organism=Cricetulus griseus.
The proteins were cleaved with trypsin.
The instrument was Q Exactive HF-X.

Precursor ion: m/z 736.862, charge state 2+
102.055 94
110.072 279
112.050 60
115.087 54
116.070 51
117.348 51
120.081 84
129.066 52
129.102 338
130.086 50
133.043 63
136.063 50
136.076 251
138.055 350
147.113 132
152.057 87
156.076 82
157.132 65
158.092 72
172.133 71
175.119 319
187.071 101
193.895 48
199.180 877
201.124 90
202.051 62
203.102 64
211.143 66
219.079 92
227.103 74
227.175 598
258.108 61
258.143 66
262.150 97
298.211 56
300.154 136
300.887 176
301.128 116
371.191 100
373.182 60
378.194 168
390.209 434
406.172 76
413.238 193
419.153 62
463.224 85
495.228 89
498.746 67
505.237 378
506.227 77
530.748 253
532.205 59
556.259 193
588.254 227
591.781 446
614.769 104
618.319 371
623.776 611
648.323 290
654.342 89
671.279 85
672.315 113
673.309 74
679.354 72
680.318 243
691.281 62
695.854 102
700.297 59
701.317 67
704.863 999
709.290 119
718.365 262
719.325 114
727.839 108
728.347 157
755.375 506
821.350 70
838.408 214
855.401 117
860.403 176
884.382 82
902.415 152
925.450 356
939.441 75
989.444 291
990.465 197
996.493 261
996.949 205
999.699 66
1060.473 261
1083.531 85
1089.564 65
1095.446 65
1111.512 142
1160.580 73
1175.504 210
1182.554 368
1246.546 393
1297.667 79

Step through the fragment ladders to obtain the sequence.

The precursor m/z of 736.862 at charge 2+ translates to a neutral mass of 1471.709 Da.

The y series is read from the C-terminus and starts from water plus a proton (19.018):
y1 175.119: +156.101 = R
y2 262.150: +87.031 = S
y3 390.209: +128.059 = Q
y4 505.237: +115.028 = possibly D
y5 618.319: +113.082 = L/I
y6 755.375: +137.056 = H
y7 902.415: +147.040 = M(+15.99)
y8 989.444: +87.029 = S
y9 1060.473: +71.029 = A
y10 1175.504: +115.031 = D
y11 1246.546: +71.042 = A
From: last y ion; to: whole peptide (MH+); difference: 226.17 = possibly L/I + L/I

b ladder as read from the N-terminus, with a proton (1.007) as the base:
b2 227.175: +226.168 = possibly L/I + L/I
b3 298.211: +71.036 = A
b4 413.238: +115.027 = D
b 855.401: +442.163 = an unread stretch

Together the steps give {226.168}ADASM(+15.99)HL{115.028}QSR, with each open stretch written as its mass. I and L are not distinguished.

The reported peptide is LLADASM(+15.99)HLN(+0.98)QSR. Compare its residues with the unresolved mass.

The gap of 226.168 is LL, calculated 226.168.
The gap of 115.028 is N(+0.98), calculated 115.027.
Calculated mass 1471.709 Da; observed 1471.709 Da.

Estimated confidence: almost certain, 99%
Peak annotations:
110.072 imm H
158.092 y1-NH3
175.119 y1
187.071 internal AD
199.180 a2
227.175 b2
258.108 internal ADA
262.150 y2
298.211 b3
300.154 internal LAD
371.191 internal LADA
373.182 y3-NH3
378.194 y6^2
390.209 y3
413.238 b4
463.224 y8-CH4SO^2
495.228 y8^2
498.746 y9-CH4SO^2
505.237 y4
530.748 y9^2
556.259 y10-CH4SO^2
588.254 y10^2
591.781 y11-CH4SO^2
614.769 y11-H2O^2
618.319 y5
623.776 y11^2
648.323 y12-CH4SO^2
654.342 b7-CH4SO
680.318 y12^2
704.863 p-CH4SO^2
728.347 p-NH3^2
755.375 y6
855.401 b8
902.415 y7
925.450 y8-CH4SO
989.444 y8
1060.473 y9
1111.512 y10-CH4SO
1175.504 y10
1182.554 y11-CH4SO
1246.546 y11